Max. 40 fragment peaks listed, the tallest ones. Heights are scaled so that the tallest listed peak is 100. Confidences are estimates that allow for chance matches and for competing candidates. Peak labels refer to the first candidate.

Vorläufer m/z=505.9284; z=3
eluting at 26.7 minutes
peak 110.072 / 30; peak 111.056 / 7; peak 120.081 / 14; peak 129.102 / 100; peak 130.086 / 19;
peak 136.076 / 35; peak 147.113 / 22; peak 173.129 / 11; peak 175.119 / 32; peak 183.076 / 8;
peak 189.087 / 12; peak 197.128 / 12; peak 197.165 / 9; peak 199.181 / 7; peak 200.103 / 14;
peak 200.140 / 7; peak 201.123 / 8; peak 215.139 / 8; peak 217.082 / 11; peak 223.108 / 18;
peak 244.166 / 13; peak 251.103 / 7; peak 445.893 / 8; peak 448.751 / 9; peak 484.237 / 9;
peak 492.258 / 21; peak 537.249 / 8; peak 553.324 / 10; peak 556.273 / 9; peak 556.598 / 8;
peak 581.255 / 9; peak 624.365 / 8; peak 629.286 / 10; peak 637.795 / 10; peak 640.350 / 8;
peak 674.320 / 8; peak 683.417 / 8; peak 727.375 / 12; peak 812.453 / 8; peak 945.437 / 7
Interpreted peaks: y1 at 147.113 | y4 at 537.249 | y5 at 674.320 | y8 at 945.437 | y10 2+ at 581.255 | y11 2+ at 637.795 | y1-H2O at 129.102 | y1-NH3 at 130.086 | y11-NH3 2+ at 629.286 | b5-H2O at 553.324 | imm H at 110.072
Candidate sequences:
1. KILSEGVDHC(cam)MVK, 0.99
Elemental formula: C64H110N18O20S2
Mass error: +3.2 ppm
Cleavages seen: 6 of 12
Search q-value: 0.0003
Measured neutral mass: 1514.763 Da
Residues the ladder does not order: K1-I2, S4-E5, G6-D8, C10-V12

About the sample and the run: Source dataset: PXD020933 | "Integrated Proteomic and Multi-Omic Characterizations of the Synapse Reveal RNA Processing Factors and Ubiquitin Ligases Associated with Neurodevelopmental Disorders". Species in the dataset: Homo sapiens and Mus musculus. Experimental condition: strain: hiPSC-derived induced neurons; material: induced neurons; time: 3 weeks; extract: postsynaptic density fraction. Proteolysis was carried out with trypsin. Fragmentation: HCD; instrument: Q Exactive.